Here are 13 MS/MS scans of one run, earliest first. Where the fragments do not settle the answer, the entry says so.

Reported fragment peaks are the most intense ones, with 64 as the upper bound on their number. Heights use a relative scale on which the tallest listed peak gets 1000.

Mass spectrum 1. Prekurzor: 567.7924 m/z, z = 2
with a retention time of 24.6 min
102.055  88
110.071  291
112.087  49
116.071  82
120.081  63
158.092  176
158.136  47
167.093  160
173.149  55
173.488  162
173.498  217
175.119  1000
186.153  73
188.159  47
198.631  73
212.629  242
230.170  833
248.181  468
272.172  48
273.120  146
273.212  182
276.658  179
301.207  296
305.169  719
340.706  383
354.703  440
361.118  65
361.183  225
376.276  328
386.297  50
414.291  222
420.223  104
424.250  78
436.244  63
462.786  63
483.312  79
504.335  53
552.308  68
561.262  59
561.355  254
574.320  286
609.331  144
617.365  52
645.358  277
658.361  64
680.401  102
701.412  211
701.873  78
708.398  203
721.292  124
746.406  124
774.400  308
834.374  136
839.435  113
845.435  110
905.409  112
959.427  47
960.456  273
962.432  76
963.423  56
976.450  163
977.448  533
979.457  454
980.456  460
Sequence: (tmt)-ALC(cam)AEADR
Estimated confidence: 0.99
Modifications: a TMT 6/10/11-plex tag on the N-terminus and carbamidomethylation on C3
Backbone bonds with an ion: 7 of 7
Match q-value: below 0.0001
Ions assigned: 102.055 = immonium E, 112.087 = immonium R-17, 158.092 = y(1)-17, 175.119 = y(1), 230.170 = tag ion, 273.120 = y(2)-17, 273.212 = a(1), 301.207 = b(1), 361.118 = int C(cam)AE, 361.183 = y(3), 386.297 = a(2), 414.291 = b(2), 561.262 = y(5), 574.320 = b(3), 617.365 = a(4), 645.358 = b(4), 721.292 = y(6), 746.406 = a(5), 774.400 = b(5), 834.374 = y(7), 845.435 = b(6), 960.456 = b(7)

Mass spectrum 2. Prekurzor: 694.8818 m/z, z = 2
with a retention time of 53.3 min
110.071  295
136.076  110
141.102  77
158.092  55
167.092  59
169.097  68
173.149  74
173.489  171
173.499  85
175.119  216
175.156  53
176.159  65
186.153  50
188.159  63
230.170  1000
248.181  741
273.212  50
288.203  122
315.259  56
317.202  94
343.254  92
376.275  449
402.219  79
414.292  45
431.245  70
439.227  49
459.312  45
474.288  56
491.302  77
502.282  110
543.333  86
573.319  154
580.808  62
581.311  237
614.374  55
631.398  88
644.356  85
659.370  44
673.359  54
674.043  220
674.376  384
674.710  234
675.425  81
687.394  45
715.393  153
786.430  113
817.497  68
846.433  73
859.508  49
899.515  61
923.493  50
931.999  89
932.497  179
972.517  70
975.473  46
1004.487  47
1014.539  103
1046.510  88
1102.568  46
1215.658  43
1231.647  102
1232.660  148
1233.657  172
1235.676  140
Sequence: (tmt)-LAEAQTEELR
Estimated confidence: 0.90
Modifications: a TMT 6/10/11-plex tag on the N-terminus
Backbone bonds with an ion: 7 of 9
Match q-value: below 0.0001
Ions assigned: 158.092 = y(1)-17, 175.119 = y(1), 230.170 = tag ion, 288.203 = y(2), 315.259 = a(1), 343.254 = b(1), 414.292 = b(2), 543.333 = b(3), 614.374 = b(4), 846.433 = y(7), 972.517 = b(7), 975.473 = y(8), 1046.510 = y(9)
Likely co-fragmented peptide: (tmt)-SNAAAAALDK(tmt)/2 at m/z 695.41, with 376.275 = y(1), 431.245 = b(2), 491.302 = y(2), 502.282 = b(3), 573.319 = b(4), 644.356 = b(5), 675.425 = y(4), 715.393 = b(6), 786.430 = b(7), 817.497 = y(6), 899.515 = b(8), 1014.539 = b(9)

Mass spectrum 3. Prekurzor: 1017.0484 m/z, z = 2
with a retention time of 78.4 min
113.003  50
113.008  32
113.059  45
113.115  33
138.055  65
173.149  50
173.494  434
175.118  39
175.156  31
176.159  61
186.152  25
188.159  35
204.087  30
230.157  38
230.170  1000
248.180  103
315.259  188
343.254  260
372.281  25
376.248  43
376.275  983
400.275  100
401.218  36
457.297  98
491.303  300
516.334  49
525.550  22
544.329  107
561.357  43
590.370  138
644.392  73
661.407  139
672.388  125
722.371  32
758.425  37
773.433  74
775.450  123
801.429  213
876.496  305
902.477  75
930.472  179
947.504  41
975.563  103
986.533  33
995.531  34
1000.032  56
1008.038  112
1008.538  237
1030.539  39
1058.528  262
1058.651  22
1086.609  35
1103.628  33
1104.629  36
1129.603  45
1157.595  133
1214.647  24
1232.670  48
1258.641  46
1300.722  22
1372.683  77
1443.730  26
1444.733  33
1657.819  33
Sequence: (tmt)-LGGSQEEQVTNAVDK(tmt)
Estimated confidence: 0.99
Modifications: a TMT 6/10/11-plex tag on the N-terminus and a TMT 6/10/11-plex tag on K15
Backbone bonds with an ion: 14 of 14
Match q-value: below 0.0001
Ions assigned: 230.170 = tag ion, 315.259 = a(1), 343.254 = b(1), 372.281 = a(2), 376.275 = y(1), 400.275 = b(2), 457.297 = b(3), 491.303 = y(2), 516.334 = a(4), 544.329 = b(4), 590.370 = y(3), 644.392 = a(5), 661.407 = y(4), 672.388 = b(5), 758.425 = y(5)-17, 773.433 = a(6), 775.450 = y(5), 801.429 = b(6), 876.496 = y(6), 902.477 = a(7), 930.472 = b(7), 975.563 = y(7), 1008.038 = p-18^2, 1008.538 = p-17^2, 1030.539 = a(8), 1058.528 = b(8), 1103.628 = y(8), 1104.629 = y(8) 13C, 1129.603 = a(9), 1157.595 = b(9), 1214.647 = y(9)-18, 1232.670 = y(9), 1258.641 = b(10), 1372.683 = b(11), 1443.730 = b(12), 1444.733 = b(12) 13C, 1657.819 = b(14)

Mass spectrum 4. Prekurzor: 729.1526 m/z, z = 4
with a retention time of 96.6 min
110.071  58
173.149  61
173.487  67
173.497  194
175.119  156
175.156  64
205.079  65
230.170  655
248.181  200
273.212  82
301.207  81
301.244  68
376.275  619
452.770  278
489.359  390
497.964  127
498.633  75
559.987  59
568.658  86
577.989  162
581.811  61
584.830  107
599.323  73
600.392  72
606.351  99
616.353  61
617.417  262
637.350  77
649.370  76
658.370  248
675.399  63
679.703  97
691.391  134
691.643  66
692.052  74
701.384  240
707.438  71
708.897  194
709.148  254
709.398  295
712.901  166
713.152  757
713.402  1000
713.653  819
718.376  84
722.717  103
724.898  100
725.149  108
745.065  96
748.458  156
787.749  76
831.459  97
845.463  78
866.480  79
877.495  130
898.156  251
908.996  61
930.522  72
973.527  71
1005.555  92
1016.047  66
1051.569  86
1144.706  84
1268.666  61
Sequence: (tmt)-AMK(tmt)DEEK(tmt)M(ox)EIQEMQLK(tmt)
Estimated confidence: 0.50
Alternative assignments: (tmt)-AMK(tmt)DEEK(tmt)M(ox)ELQEMQLK(tmt) [0.50]
I/L variants: identical fragment masses.
Ions assigned (best match): 230.170 = tag ion, 273.212 = a(1), 301.207 = b(1), 376.275 = y(1), 452.770 = b(4)^2, 489.359 = y(2), 581.811 = b(6)^2, 599.323 = b(9)^3, 600.392 = y(3)-17, 616.353 = int EEK(tmt), 617.417 = y(3), 679.703 = b(11)^3, 713.152 = p-64^4, 713.402 = p-64^4 13C, 713.653 = p-64^4 13C2, 722.717 = b(12)^3, 724.898 = p-17^4, 725.149 = p-17^4 13C, 748.458 = y(4), 877.495 = y(5), 1005.555 = y(6)
Likely co-fragmented peptide: (tmt)-AGVTC(cam)IVLPAENK(tmt)K(tmt)/3 at m/z 729.78, with 718.376 = b(5), 831.459 = b(6), 930.522 = b(7), 1144.706 = y(6)

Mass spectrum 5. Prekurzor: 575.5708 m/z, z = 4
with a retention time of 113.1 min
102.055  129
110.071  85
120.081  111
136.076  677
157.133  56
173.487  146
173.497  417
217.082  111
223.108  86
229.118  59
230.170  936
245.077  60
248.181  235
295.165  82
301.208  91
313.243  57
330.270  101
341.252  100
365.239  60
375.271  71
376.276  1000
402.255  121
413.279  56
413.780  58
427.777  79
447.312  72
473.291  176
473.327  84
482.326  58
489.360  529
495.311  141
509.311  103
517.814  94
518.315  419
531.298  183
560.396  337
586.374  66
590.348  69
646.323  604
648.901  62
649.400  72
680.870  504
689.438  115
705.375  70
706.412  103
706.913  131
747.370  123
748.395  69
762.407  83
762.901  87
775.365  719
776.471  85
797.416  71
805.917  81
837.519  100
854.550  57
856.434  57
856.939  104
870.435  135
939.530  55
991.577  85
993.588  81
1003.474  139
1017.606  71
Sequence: (tmt)-ATEDELDK(tmt)YSEALK(tmt)
Estimated confidence: 0.99
Modifications: a TMT 6/10/11-plex tag on the N-terminus, a TMT 6/10/11-plex tag on K8 and a TMT 6/10/11-plex tag on K14
Backbone bonds with an ion: 13 of 13
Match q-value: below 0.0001
Ions assigned: 102.055 = immonium E, 136.076 = immonium Y, 217.082 = int SE, 229.118 = int LD, 230.170 = tag ion, 245.077 = int ED, 301.208 = b(1), 376.276 = y(1), 402.255 = b(2), 473.291 = int DK(tmt), 489.360 = y(2), 531.298 = b(3), 560.396 = y(3), 586.374 = int LDK(tmt), 646.323 = b(4), 648.901 = y(7)^2, 649.400 = y(7)^2 13C, 680.870 = b(8)^2, 689.438 = y(4), 706.412 = y(8)^2, 706.913 = y(8)^2 13C, 747.370 = a(5), 762.407 = b(9)^2, 775.365 = b(5), 776.471 = y(5), 805.917 = b(10)^2, 870.435 = b(11)^2, 939.530 = y(6), 1003.474 = b(7)

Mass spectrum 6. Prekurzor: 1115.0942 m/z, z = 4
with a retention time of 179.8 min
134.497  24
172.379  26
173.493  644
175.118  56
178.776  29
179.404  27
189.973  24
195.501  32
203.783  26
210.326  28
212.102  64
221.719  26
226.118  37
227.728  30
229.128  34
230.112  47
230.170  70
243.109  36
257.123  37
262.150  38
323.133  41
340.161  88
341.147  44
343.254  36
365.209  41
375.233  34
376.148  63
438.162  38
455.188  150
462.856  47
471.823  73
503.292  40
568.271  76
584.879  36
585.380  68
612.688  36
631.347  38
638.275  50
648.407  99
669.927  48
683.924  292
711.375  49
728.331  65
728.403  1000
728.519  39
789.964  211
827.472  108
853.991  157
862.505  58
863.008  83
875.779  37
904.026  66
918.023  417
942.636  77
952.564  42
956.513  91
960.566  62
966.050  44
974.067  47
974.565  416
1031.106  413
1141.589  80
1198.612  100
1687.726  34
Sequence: (tmt)-LIEK(tmt)PQQAPDQQLLPNQDLSSTVEGAGGQEVPGAGALSR
Estimated confidence: 0.99
Modifications: a TMT 6/10/11-plex tag on the N-terminus and a TMT 6/10/11-plex tag on K4
Backbone bonds with an ion: 20 of 38
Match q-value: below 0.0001
Ions assigned: 175.118 = y(1), 212.102 = int PN, 226.118 = int PQ, 229.128 = int QQ-28, 230.170 = tag ion, 243.109 = int NQ, 257.123 = int QQ, 262.150 = y(2), 340.161 = int PNQ, 341.147 = int PDQ, 343.254 = b(1), 375.233 = y(3), 455.188 = int PNQD, 471.823 = b(4)^2, 503.292 = y(5), 568.271 = int PNQDL, 585.380 = b(3), 631.347 = y(7), 648.407 = b(7)^2, 683.924 = b(8)^2, 711.375 = y(8)-17, 728.403 = y(8), 789.964 = b(10)^2, 827.472 = y(9), 853.991 = b(11)^2, 918.023 = b(12)^2, 942.636 = b(4), 956.513 = y(10), 966.050 = b(13)-17^2, 974.565 = b(13)^2, 1031.106 = b(14)^2, 1141.589 = y(12), 1198.612 = y(13)

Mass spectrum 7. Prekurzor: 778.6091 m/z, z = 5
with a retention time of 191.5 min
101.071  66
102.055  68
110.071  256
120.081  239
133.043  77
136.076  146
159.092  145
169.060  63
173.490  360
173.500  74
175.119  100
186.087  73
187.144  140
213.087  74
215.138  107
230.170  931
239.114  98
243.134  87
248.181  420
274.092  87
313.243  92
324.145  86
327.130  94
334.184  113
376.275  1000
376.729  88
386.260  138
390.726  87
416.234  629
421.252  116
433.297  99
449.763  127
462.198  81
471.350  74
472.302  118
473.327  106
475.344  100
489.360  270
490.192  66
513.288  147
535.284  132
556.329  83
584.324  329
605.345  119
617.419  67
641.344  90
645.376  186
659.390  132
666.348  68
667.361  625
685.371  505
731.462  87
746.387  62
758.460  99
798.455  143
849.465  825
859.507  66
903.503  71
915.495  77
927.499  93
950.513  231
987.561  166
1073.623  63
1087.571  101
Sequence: (tmt)-ADPATIEGC(cam)SQLK(tmt)PDNYLLAWHTPFNDK(tmt)
Estimated confidence: 0.90
Modifications: a TMT 6/10/11-plex tag on the N-terminus, carbamidomethylation on C9, a TMT 6/10/11-plex tag on K13 and a TMT 6/10/11-plex tag on K28
Backbone bonds with an ion: 12 of 27
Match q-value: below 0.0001
Ions assigned: 101.071 = immonium Q, 102.055 = immonium E, 110.071 = immonium H, 120.081 = immonium F, 133.043 = immonium C(cam), 136.076 = immonium Y, 159.092 = immonium W, 187.144 = int TI-28, 213.087 = int DP, 215.138 = int TI, 230.170 = tag ion, 239.114 = int HT, 243.134 = int IE, 324.145 = int WH, 327.130 = int PDN, 376.275 = y(1), 416.234 = b(2), 471.350 = int LK(tmt), 490.192 = int PDNY, 513.288 = b(3), 535.284 = y(7)-18^2, 556.329 = a(4), 584.324 = b(4), 605.345 = y(3), 667.361 = b(5)-18, 685.371 = b(5), 798.455 = b(6), 849.465 = y(5), 915.495 = b(13)^2, 927.499 = b(7), 950.513 = y(6), 1087.571 = y(7)

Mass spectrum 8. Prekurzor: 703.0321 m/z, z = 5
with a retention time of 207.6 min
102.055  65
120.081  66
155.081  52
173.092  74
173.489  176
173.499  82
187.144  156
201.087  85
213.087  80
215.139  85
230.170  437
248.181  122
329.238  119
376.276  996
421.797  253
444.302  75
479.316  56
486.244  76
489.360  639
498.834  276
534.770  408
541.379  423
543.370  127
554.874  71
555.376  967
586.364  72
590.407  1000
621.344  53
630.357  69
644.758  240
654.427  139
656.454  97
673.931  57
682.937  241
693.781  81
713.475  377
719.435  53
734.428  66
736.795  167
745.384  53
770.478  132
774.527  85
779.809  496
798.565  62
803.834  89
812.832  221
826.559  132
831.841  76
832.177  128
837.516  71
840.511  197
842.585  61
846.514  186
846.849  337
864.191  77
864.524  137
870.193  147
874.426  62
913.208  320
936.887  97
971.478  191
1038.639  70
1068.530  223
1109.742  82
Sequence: (tmt)-VVGK(tmt)PGIPTGPIK(tmt)FEEVTAEAITLK(tmt)
Estimated confidence: 0.99
Modifications: a TMT 6/10/11-plex tag on the N-terminus, a TMT 6/10/11-plex tag on K4, a TMT 6/10/11-plex tag on K13 and a TMT 6/10/11-plex tag on K25
Backbone bonds with an ion: 18 of 24
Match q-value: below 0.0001
Ions assigned: 102.055 = immonium E, 120.081 = immonium F, 155.081 = int PG, 173.092 = int TA, 187.144 = int IT-28, 201.087 = int AE, 215.139 = int IT, 230.170 = tag ion, 329.238 = b(1), 376.276 = y(1), 421.797 = b(4)^2, 489.360 = y(2), 498.834 = b(6)^2, 555.376 = b(7)^2, 590.407 = y(3), 644.758 = b(13)^3, 654.427 = b(9)^2, 673.931 = b(10)-18^2, 682.937 = b(10)^2, 693.781 = b(14)^3, 736.795 = b(15)^3, 774.527 = y(5), 779.809 = b(16)^3, 812.832 = b(17)^3, 842.585 = b(4), 846.514 = b(18)^3, 846.849 = b(18)^3 13C, 870.193 = b(19)^3, 913.208 = b(20)^3, 936.887 = b(21)^3, 1109.742 = b(7)
Likely co-fragmented peptide: (tmt)-LTVLGLPDPPEDAEVVGR/3 at m/z 702.72, with 444.302 = b(2), 543.370 = b(3), 630.357 = y(6), 656.454 = b(4), 713.475 = b(5), 745.384 = y(7), 826.559 = b(6), 874.426 = y(8), 971.478 = y(9), 1038.639 = b(8), 1068.530 = y(10)

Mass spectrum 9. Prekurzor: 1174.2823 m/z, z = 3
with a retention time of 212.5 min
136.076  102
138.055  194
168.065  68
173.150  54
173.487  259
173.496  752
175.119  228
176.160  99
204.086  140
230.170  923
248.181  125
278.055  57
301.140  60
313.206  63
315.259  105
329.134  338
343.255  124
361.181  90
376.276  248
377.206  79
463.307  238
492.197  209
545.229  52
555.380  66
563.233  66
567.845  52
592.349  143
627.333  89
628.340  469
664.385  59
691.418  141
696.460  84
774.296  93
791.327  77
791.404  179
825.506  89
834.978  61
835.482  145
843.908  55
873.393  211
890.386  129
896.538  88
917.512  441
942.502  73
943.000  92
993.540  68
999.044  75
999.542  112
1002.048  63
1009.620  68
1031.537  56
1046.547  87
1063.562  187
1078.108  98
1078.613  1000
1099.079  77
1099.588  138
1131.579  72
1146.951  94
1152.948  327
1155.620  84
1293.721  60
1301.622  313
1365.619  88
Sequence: (tmt)-M(ox)QGEMDSLLDPQK(tmt)LEAITEPEVESK(tmt)
Estimated confidence: 0.85
Modifications: a TMT 6/10/11-plex tag on the N-terminus, oxidation on M1, a TMT 6/10/11-plex tag on K13 and a TMT 6/10/11-plex tag on K25
Backbone bonds with an ion: 8 of 24
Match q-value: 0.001
Ions assigned: 230.170 = tag ion, 376.276 = y(1), 377.206 = b(1), 463.307 = y(2), 592.349 = y(3), 627.333 = b(4)-64, 691.418 = y(4), 696.460 = int PQK(tmt)L, 825.506 = int PQK(tmt)LE, 873.393 = b(6)-64, 896.538 = int PQK(tmt)LEA, 917.512 = y(6), 1046.547 = y(7), 1078.613 = y(15)^2, 1152.948 = p-64^3, 1301.622 = b(10)-64, 1365.619 = b(10)

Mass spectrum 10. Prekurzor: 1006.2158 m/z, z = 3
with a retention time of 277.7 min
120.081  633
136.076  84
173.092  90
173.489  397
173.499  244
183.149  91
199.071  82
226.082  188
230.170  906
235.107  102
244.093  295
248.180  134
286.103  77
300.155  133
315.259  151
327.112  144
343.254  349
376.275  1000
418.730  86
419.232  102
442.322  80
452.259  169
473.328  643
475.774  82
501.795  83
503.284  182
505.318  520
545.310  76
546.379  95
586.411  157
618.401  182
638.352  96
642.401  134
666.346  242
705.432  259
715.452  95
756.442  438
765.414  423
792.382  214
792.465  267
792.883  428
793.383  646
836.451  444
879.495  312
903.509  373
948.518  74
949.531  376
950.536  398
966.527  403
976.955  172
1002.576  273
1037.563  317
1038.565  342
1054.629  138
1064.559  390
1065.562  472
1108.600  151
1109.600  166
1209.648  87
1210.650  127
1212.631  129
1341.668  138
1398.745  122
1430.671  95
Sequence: (tmt)-LVAENFVSESLSIPSC(cam)PLEELPK(tmt)
Estimated confidence: 0.99
Modifications: a TMT 6/10/11-plex tag on the N-terminus, carbamidomethylation on C16 and a TMT 6/10/11-plex tag on K23
Backbone bonds with an ion: 12 of 22
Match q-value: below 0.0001
Ions assigned: 120.081 = immonium F, 230.170 = tag ion, 300.155 = int VAE, 315.259 = a(1), 343.254 = b(1), 376.275 = y(1), 442.322 = b(2), 473.328 = y(2), 586.411 = y(3), 642.401 = b(4), 715.452 = y(4), 756.442 = b(5), 903.509 = b(6), 1002.576 = b(7), 1054.629 = y(7), 1398.745 = y(10)

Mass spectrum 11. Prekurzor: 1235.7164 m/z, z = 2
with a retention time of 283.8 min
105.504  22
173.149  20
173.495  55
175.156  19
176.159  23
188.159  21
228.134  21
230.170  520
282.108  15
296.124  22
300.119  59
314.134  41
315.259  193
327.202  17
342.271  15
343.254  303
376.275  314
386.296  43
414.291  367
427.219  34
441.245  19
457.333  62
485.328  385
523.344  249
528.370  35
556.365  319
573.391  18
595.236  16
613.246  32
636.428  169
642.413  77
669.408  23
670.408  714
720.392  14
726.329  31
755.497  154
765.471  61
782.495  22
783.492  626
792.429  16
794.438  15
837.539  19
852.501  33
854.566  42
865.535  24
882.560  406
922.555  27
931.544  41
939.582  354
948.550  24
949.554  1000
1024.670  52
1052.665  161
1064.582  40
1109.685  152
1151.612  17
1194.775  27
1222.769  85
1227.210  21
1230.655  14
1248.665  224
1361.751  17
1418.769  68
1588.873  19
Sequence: (tmt)-IAAANLVGIGLPSDPSELFK(tmt)
Estimated confidence: 0.99
Modifications: a TMT 6/10/11-plex tag on the N-terminus and a TMT 6/10/11-plex tag on K20
Backbone bonds with an ion: 19 of 19
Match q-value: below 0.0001
Ions assigned: 228.134 = int NL, 230.170 = tag ion, 282.108 = int PSD-18, 296.124 = int PSE-18, 300.119 = int PSD, 314.134 = int PSE, 315.259 = a(1), 327.202 = int NLV, 343.254 = b(1), 376.275 = y(1), 386.296 = a(2), 414.291 = b(2), 427.219 = int PSEL, 457.333 = a(3), 485.328 = b(3), 523.344 = y(2), 528.370 = a(4), 556.365 = b(4), 613.246 = int PSDPSE, 636.428 = y(3), 642.413 = a(5), 670.408 = b(5), 755.497 = a(6), 765.471 = y(4), 783.492 = b(6), 852.501 = y(5), 854.566 = a(7), 865.535 = b(7)-17, 882.560 = b(7), 922.555 = b(8)-17, 931.544 = y(6)-18, 939.582 = b(8), 949.554 = y(6), 1024.670 = a(9), 1052.665 = b(9), 1064.582 = y(7), 1109.685 = b(10), 1151.612 = y(8), 1194.775 = a(11), 1222.769 = b(11), 1227.210 = p-17^2, 1230.655 = y(9)-18, 1248.665 = y(9), 1361.751 = y(10), 1418.769 = y(11), 1588.873 = y(13)

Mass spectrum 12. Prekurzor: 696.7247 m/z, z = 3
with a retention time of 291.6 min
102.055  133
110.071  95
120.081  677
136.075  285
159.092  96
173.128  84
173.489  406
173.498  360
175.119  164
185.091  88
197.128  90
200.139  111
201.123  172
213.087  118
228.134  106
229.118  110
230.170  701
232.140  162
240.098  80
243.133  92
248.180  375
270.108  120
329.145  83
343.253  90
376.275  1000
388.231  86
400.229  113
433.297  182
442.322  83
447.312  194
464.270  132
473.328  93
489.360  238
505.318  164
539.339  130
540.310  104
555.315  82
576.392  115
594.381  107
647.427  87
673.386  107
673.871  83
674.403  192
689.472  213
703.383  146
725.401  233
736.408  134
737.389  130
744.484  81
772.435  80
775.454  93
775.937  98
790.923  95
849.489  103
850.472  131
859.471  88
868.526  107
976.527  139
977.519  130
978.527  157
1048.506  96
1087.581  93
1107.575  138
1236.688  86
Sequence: (tmt)-FSPLTSNLINLLAENGR
Estimated confidence: 0.90
Modifications: a TMT 6/10/11-plex tag on the N-terminus
Backbone bonds with an ion: 7 of 16
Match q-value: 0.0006
Ions assigned: 102.055 = immonium E, 120.081 = immonium F, 175.119 = y(1), 230.170 = tag ion, 232.140 = y(2), 464.270 = b(2), 674.403 = b(4), 772.435 = y(7), 775.454 = b(5), 976.527 = b(7)

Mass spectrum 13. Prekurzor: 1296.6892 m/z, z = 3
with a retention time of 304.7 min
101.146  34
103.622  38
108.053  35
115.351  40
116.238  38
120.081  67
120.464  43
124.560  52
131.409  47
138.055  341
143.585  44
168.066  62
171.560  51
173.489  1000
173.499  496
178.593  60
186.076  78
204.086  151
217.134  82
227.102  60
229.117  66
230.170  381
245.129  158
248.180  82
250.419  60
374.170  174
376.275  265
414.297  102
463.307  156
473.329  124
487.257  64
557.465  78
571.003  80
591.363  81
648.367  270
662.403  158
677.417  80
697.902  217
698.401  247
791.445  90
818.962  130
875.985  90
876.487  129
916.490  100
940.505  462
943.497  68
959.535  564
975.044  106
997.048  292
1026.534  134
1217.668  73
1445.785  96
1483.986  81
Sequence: (tmt)-SAIRDNNPVVVLENELMYGVPFELPAEAQSK(tmt)
Estimated confidence: 0.90
Modifications: a TMT 6/10/11-plex tag on the N-terminus and a TMT 6/10/11-plex tag on K31
Backbone bonds with an ion: 13 of 30
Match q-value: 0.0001
Ions assigned: 120.081 = immonium F, 230.170 = tag ion, 374.170 = int PFE, 376.275 = y(1), 463.307 = y(2), 473.329 = a(3), 487.257 = int PFEL, 591.363 = y(3), 648.367 = b(10)^2, 662.403 = y(4), 697.902 = b(11)^2, 698.401 = b(11)^2 13C, 791.445 = y(5), 818.962 = b(13)^2, 875.985 = b(14)^2, 876.487 = b(14)^2 13C, 940.505 = b(15)^2, 959.535 = y(7), 997.048 = b(16)^2, 1445.785 = y(11)

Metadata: Species: Sus scrofa domesticus. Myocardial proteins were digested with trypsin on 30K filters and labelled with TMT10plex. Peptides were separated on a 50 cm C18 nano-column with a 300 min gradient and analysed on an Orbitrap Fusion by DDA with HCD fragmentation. The sample: strain: Large White; material: myocardial tissue. Cleavage enzyme: trypsin. Instrument: Orbitrap Fusion (fragmentation by HCD).